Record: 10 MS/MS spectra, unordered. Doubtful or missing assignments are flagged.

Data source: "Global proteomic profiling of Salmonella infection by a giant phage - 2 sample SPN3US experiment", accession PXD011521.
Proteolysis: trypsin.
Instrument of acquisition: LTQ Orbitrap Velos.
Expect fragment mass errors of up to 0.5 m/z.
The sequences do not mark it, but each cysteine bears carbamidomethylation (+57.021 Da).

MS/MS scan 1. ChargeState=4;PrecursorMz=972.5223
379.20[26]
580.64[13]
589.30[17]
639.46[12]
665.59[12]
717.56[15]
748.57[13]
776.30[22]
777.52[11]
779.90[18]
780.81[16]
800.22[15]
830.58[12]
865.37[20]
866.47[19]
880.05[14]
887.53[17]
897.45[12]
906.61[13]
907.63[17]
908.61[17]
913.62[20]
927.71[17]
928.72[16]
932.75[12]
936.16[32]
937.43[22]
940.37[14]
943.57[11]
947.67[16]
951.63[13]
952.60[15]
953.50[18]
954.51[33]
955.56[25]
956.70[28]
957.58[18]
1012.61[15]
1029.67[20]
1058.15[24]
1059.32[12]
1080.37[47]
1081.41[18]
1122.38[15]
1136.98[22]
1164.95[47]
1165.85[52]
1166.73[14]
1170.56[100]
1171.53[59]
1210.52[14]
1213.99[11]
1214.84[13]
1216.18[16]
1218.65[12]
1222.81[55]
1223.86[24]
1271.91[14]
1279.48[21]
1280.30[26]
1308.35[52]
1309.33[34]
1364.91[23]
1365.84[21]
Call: GLAHPLKPVVM(+15.99)LGNN(+0.98)GLTEGVLAEIEQALEHHELIK
Reliability: moderate
Other candidates: GLAHPLKPVVM(+15.99)LGNNGLTEGVLAEIEQ(+0.98)ALEHHELIK - very weak
Same sequence; the site is what is uncertain.
Measured neutral mass: 3886.060 Da
Peak assignments for the first candidate: b4 at 379.20 | b11++ at 580.64 | b6 at 589.30 | y5 at 639.46 | b13++ at 665.59 | b7 at 717.56 | y6 at 776.30 | b15++ at 779.90 | y14++ at 830.58 | b18-H2O++ at 906.61 | b9 at 913.62 | b10 at 1012.61 | y18++ at 1029.67 | b21++ at 1058.15 | y19++ at 1080.37 | y20++ at 1136.98 | y21++ at 1164.95 | y32+++ at 1170.56 | b24++ at 1214.84 | y33+++ at 1216.18 | y22++ at 1222.81 | y24++ at 1308.35 | y25++ at 1364.91

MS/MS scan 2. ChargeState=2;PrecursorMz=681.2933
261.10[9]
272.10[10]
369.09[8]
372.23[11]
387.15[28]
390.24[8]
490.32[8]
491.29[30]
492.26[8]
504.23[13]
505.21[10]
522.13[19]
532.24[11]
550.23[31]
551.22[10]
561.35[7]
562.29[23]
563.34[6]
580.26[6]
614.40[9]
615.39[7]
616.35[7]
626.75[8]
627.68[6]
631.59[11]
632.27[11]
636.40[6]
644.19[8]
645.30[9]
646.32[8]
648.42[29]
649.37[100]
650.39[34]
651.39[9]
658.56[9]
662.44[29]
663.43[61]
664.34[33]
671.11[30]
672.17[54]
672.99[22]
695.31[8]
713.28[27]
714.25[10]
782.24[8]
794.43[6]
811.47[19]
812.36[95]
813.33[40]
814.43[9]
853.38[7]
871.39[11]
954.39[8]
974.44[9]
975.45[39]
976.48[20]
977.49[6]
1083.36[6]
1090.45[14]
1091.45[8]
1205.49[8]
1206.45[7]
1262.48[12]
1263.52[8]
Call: VGDDYYSATQ(+0.98)NK
Reliability: strong
Other candidates: VGDDYYSATQN(+0.98)K - very weak
Same sequence; the site is what is uncertain.
Modifications: deamidation on Q10
Error: -4.6 ppm
Matched intensity: 65%
Bond coverage: 10 of 11
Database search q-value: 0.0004
Measured neutral mass: 1360.572 Da
Order not shown by the fragments: N11-K12
Peak assignments for the first candidate: y2 at 261.10 | b3 at 272.10 | b4-H2O at 369.09 | y3-H2O at 372.23 | b4 at 387.15 | y3 at 390.24 | y4 at 491.29 | y4 13C at 492.26 | a5 at 522.13 | b5-H2O at 532.24 | b5 at 550.23 | b5 13C at 551.22 | y5 at 562.29 | y5 13C at 563.34 | y6 at 649.37 | y6 13C at 650.39 | precursor-H2O++ at 672.17 | b6-H2O at 695.31 | b6 at 713.28 | b6 13C at 714.25 | b7-H2O at 782.24 | y7-H2O at 794.43 | y7 at 812.36 | y7 13C at 813.33 | b8-H2O at 853.38 | b8 at 871.39 | b9-H2O at 954.39 | y8 at 975.45 | y8 13C at 976.48 | b10-H2O at 1083.36 | y9 at 1090.45 | y9 13C at 1091.45 | y10 at 1205.49 | y10 13C at 1206.45 | y11 at 1262.48 | y11 13C at 1263.52

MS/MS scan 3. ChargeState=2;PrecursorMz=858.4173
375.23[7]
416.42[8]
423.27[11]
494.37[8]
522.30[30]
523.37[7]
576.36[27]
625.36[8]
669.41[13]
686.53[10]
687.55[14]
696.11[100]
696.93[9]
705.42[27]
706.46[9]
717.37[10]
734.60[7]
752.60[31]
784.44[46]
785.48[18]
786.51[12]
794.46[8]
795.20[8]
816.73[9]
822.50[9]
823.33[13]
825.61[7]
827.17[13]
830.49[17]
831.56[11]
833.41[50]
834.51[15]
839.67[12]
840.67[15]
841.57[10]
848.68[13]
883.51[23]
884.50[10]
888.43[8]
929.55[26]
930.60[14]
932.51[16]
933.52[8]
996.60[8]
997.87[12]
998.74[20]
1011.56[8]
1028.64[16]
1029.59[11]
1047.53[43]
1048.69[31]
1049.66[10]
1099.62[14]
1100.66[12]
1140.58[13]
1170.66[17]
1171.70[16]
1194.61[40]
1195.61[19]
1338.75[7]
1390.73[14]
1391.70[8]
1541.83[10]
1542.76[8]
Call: (+26.02)-LGEPVFDVQECQIR
Reliability: strong
Modifications: an acetaldehyde adduct on the N-terminus
Error: -8.6 ppm
Matched intensity: 58%
Bond coverage: 10 of 13
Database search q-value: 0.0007
Measured neutral mass: 1714.820 Da
Order not shown by the fragments: L1-E3, Q12-I13
Peak assignments: y3 at 416.42 | b4 at 423.27 | a5 at 494.37 | b5 at 522.30 | b5 13C at 523.37 | y4 at 576.36 | b6 at 669.41 | y11++ at 696.11 | y5 at 705.42 | y5 13C at 706.46 | b7 at 784.44 | b7 13C at 785.48 | y6 at 833.41 | y6 13C at 834.51 | b8 at 883.51 | b8 13C at 884.50 | y7 at 932.51 | y7 13C at 933.52 | b9 at 1011.56 | y8 at 1047.53 | y8 13C at 1048.69 | b10 at 1140.58 | y9 at 1194.61 | y9 13C at 1195.61 | y11 at 1390.73 | y11 13C at 1391.70 | b13 at 1541.83 | b13 13C at 1542.76

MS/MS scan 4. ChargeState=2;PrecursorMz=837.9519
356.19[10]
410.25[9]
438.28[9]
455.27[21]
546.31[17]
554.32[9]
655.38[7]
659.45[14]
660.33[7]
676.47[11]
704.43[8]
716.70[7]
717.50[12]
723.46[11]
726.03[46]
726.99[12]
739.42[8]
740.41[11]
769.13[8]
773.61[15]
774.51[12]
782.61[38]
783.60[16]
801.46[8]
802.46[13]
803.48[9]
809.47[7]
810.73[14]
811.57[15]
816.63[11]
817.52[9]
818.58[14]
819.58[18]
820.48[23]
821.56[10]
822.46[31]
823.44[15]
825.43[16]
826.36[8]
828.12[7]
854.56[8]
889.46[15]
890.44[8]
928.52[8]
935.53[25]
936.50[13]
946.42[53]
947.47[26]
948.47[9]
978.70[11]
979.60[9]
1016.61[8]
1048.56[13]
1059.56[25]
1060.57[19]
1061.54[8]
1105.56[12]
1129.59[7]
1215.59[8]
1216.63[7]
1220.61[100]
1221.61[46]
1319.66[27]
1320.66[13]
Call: GANLVN(+0.98)GLLYIELER
Reliability: very strong
Modifications: deamidation on N6
Error: -5.7 ppm
Matched intensity: 40%
Bond coverage: 9 of 14
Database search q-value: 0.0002
Measured neutral mass: 1673.889 Da
Order not shown by the fragments: A2-L4, E12-R15
Peak assignments: b4 at 356.19 | b5-NH3 at 438.28 | b5 at 455.27 | y4 at 546.31 | y5 at 659.45 | b8-NH3 at 723.46 | b8 at 740.41 | y14++ at 809.47 | y6 at 822.46 | y6 13C at 823.44 | y7 at 935.53 | y7 13C at 936.50 | b10 at 1016.61 | y8 at 1048.56 | y9 at 1105.56 | b11 at 1129.59 | y10 at 1220.61 | y10 13C at 1221.61 | y11 at 1319.66 | y11 13C at 1320.66

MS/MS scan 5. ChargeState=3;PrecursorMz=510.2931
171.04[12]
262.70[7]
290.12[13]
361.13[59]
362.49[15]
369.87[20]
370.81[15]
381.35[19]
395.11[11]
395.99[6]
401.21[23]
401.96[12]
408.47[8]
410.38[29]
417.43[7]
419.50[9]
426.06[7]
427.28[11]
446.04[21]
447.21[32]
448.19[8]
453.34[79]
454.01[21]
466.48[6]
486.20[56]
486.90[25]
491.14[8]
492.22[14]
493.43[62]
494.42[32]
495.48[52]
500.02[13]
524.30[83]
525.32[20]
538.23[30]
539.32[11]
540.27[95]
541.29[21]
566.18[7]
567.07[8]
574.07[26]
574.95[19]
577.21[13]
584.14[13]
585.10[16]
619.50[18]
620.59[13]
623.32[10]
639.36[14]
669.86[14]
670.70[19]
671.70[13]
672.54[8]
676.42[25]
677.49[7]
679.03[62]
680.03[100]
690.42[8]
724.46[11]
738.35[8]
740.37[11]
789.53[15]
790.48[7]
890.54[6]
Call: unassigned
Measured neutral mass: 1527.857 Da

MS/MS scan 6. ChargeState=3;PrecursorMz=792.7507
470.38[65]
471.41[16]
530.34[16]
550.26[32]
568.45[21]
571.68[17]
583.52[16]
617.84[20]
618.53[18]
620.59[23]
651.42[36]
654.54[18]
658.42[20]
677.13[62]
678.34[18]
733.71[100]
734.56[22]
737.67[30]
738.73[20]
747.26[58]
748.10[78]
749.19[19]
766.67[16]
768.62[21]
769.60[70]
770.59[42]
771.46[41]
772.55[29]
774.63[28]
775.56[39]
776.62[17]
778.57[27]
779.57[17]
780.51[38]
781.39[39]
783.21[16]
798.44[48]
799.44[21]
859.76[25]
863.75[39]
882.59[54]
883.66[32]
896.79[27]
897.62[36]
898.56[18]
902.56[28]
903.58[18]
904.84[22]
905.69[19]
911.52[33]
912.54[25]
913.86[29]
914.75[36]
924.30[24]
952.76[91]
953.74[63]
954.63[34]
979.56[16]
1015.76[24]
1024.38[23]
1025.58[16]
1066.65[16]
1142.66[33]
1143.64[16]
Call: VLINQPISNYPILLFTDSSNK
Reliability: strong
Modifications: none
Error: -18.2 ppm
Matched intensity: 27%
Bond coverage: 10 of 20
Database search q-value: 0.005
Measured neutral mass: 2375.230 Da
Order not shown by the fragments: V1-Q5, P6-I7, S8-N9, D17-K21
Peak assignments: y5 at 550.26 | b5 at 568.45 | y11++ at 617.84 | b11++ at 620.59 | y6 at 651.42 | b12++ at 677.13 | b13++ at 733.71 | b7 at 778.57 | b7 13C at 779.57 | y7 at 798.44 | y7 13C at 799.44 | b15++ at 863.75 | y8 at 911.52 | b9 at 979.56 | b10 at 1142.66 | b10 13C at 1143.64

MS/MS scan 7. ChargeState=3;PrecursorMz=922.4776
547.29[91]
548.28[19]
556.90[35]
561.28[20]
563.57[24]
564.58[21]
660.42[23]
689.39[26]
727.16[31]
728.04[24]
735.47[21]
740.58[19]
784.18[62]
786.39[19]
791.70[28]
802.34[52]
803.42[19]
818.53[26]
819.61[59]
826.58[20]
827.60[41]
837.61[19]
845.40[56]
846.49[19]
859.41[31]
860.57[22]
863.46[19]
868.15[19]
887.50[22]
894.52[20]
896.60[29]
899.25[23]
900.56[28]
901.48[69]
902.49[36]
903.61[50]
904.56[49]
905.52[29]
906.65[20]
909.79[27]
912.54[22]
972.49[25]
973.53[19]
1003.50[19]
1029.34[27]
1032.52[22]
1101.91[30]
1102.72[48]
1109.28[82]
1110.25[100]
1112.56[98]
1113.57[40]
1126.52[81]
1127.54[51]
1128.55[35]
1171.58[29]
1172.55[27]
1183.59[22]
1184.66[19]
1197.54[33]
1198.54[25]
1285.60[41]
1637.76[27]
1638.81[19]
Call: FAGDLGQLVAAQNP(+15.99)ALAPVAGQIPSDTK
Reliability: very weak
Measured neutral mass: 2764.411 Da
Peak assignments: y5 at 547.29 | y5 13C at 548.28 | y11++ at 556.90 | b6 at 561.28 | y6 at 660.42 | b7 at 689.39 | b15++ at 735.47 | b8 at 802.34 | b8 13C at 803.42 | b17-H2O++ at 818.53 | b17++ at 827.60 | y8 at 845.40 | y8 13C at 846.49 | b9 at 901.48 | b9 13C at 902.49 | b10 at 972.49 | b10 13C at 973.53 | b23++ at 1110.25 | y11 at 1112.56 | y11 13C at 1113.57 | b12 at 1171.58 | y12 at 1183.59 | y12 13C at 1184.66 | b13 at 1285.60

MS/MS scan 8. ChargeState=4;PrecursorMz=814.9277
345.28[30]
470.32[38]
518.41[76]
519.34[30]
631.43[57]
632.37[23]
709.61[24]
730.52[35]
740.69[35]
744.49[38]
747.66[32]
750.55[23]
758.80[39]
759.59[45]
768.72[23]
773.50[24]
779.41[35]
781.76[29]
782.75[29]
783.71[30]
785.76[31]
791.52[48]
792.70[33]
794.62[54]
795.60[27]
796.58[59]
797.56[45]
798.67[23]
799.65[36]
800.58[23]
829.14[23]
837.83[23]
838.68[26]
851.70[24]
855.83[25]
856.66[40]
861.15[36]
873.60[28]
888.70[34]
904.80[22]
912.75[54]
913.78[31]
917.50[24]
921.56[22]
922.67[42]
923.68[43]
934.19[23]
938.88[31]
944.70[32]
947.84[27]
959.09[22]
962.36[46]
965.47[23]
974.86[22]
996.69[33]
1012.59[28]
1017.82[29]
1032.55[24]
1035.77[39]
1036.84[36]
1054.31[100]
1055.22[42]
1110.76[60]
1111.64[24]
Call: ALITAPELLILDDTTSAVDAGTEAEINTALGR at M+2
Reliability: very strong
Modifications: none
Matched intensity: 33%
Bond coverage: 14 of 31
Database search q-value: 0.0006
Measured neutral mass: 3255.682 Da (M+2 peak)
Order not shown by the fragments: A1-A5, P6-L9, D13-T14, T15-S16, A17-V18, D19-A20, G21-E23, N27-A29, L30-R32
Peak assignments: y3 at 345.28 | b5 at 470.32 | y6 at 631.43 | y6 13C at 632.37 | y14++ at 709.61 | y7 at 744.49 | y16++ at 794.62 | y17-H2O++ at 829.14 | b17-H2O++ at 861.15 | y8 at 873.60 | y18++ at 888.70 | b9 at 922.67 | y9 at 944.70 | y20++ at 996.69 | b20++ at 1012.59 | b10 at 1035.77 | y21++ at 1054.31 | y22++ at 1110.76

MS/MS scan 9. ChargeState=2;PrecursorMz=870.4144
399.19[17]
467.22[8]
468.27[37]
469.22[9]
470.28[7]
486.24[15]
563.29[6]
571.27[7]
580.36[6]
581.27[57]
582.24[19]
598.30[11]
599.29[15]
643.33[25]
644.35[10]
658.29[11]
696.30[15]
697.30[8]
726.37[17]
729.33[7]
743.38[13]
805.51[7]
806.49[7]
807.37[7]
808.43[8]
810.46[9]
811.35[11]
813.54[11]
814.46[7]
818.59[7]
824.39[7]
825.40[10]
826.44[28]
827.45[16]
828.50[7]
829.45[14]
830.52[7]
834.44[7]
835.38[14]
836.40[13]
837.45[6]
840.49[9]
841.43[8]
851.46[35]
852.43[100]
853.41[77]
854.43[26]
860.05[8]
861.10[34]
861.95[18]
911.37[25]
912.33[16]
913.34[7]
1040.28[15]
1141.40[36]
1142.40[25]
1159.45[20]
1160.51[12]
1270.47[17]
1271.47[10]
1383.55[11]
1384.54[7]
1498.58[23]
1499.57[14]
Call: LKDLETQ(+0.98)SQDGTFEK
Reliability: weak
Other candidates: LKDLETQSQ(+0.98)DGTFEK - weak
Same sequence; the site is what is uncertain.
Measured neutral mass: 1738.814 Da
Peak assignments for the first candidate: b4 at 470.28 | y5-H2O at 563.29 | b10++ at 580.36 | y5 at 581.27 | b5 at 599.29 | y6 at 696.30 | y6 13C at 697.30 | b7-H2O at 811.35 | y7 at 824.39 | b7 at 829.45 | b7 13C at 830.52 | precursor-H2O++ at 861.10 | y8 at 911.37 | y8 13C at 912.33 | y9 at 1040.28 | y10 at 1141.40 | y10 13C at 1142.40 | b10 at 1159.45 | b10 13C at 1160.51 | y11 at 1270.47 | y11 13C at 1271.47 | y12 at 1383.55 | y12 13C at 1384.54 | y13 at 1498.58 | y13 13C at 1499.57

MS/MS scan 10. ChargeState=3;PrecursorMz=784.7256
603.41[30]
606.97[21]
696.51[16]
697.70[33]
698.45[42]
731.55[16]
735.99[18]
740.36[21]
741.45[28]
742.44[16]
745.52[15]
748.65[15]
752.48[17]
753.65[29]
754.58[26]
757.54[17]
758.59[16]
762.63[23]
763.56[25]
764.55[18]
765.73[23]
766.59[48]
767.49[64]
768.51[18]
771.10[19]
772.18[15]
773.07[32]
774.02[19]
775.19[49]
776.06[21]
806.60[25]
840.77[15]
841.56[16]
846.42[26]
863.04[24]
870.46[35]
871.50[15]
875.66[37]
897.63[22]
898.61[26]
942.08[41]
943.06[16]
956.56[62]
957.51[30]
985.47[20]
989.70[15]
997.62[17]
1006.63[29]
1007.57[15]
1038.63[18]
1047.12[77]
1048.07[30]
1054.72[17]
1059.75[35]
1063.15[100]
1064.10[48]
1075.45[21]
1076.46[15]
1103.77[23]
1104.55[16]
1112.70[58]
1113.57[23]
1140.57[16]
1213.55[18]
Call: KVLESAIANAE(+14.02)HNDGADIDDLK
Reliability: strong
Modifications: methylation on E11
Error: -2.3 ppm
Matched intensity: 40%
Bond coverage: 15 of 21
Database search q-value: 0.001
Measured neutral mass: 2351.155 Da
Order not shown by the fragments: S5-A6, N9-A10, G15-D17, I18-D19, L21-K22
Peak assignments: y5 at 603.41 | y11++ at 606.97 | b13++ at 696.51 | b20+++ at 698.45 | b7 at 741.45 | b7 13C at 742.44 | y14++ at 771.10 | y15++ at 806.60 | y8 at 846.42 | y16++ at 863.04 | b17++ at 875.66 | y18++ at 942.08 | b19++ at 989.70 | b10 at 997.62 | y19++ at 1006.63 | b20++ at 1047.12 | y20++ at 1063.15 | y10 at 1075.45 | y10 13C at 1076.46 | b21++ or y21-H2O++ at 1103.77 | y21++ at 1112.70 | b11 at 1140.57